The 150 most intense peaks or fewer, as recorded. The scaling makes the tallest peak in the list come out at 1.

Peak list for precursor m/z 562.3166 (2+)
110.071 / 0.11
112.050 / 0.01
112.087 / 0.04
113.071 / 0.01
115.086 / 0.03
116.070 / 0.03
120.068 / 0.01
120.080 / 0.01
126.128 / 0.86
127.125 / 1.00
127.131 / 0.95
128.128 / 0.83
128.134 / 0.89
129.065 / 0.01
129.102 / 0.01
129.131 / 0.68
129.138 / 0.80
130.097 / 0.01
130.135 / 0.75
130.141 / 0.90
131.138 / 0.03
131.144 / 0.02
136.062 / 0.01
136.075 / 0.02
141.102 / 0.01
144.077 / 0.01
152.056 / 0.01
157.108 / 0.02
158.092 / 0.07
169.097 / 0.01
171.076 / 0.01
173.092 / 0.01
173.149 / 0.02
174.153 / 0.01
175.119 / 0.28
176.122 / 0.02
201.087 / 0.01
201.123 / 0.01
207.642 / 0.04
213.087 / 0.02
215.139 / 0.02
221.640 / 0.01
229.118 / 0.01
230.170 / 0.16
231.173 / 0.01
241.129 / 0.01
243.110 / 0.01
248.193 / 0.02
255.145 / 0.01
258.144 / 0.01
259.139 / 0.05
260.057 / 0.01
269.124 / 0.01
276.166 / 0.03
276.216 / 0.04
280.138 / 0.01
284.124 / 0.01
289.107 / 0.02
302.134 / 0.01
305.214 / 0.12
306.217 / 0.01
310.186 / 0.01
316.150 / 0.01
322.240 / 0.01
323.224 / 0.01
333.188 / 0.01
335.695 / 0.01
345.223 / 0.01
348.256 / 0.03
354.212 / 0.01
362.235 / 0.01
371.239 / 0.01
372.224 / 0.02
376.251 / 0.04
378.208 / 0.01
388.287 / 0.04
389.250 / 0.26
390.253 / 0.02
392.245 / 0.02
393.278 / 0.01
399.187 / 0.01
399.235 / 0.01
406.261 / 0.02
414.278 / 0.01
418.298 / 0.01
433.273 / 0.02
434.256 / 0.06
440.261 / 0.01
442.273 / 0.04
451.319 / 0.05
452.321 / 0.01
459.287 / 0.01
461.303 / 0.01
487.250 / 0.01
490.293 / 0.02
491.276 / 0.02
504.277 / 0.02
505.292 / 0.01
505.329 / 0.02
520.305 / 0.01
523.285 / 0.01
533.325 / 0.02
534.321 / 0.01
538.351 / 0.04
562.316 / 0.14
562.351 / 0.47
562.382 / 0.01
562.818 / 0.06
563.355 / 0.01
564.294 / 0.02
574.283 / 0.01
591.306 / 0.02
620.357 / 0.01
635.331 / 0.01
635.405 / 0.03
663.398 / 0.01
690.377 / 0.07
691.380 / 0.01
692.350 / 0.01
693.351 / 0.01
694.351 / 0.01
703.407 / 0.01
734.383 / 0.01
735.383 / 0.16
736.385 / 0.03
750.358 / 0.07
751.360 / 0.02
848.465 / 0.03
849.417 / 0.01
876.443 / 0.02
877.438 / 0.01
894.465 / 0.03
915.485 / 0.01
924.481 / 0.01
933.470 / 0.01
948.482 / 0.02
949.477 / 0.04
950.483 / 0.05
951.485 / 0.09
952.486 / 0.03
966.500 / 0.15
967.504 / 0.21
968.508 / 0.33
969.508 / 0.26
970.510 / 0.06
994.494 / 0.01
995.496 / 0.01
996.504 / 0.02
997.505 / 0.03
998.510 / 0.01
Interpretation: [+304.2071]-EVSDLTR
Confidence: 99%
PTMs: a TMTpro tag on the N-terminus; Chemical formula: C41[13C]7H83N11[15N]2O17; Calculated mass: 1122.6205 Da
Peak labels:
mz,ion
112.087,immonium R-NH3
126.128,reporter ion
127.125,reporter ion
127.131,reporter ion
128.128,reporter ion
128.134,reporter ion
129.131,reporter ion
129.138,reporter ion
130.135,reporter ion
130.141,reporter ion
131.138,reporter ion
131.144,reporter ion
157.108,y1-H2O
158.092,y1-NH3
175.119,y1
176.122,y1 iso1
259.139,y2-NH3
276.166,y2
284.124,VSD-H2O internal
302.134,VSD internal
305.214,tag ion
306.217,tag ion iso1
316.150,SDL internal
371.239,y3-H2O
372.224,y3-NH3
389.250,y3
390.253,y3 iso1
406.261,a1
434.256,b1
487.250,y4-NH3
504.277,y4
505.329,a2
533.325,b2
562.316,p++
562.818,p++ iso1
574.283,y5-NH3
591.306,y5
620.357,b3
690.377,y6
691.380,y6 iso1
735.383,b4
736.385,b4 iso1
848.465,b5

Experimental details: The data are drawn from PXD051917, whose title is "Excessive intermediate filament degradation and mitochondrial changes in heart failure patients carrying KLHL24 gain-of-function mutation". The material is from Homo sapiens. Enzymatic digestion was performed using trypsin. Fragmentation: HCD; instrument: Orbitrap Exploris 480.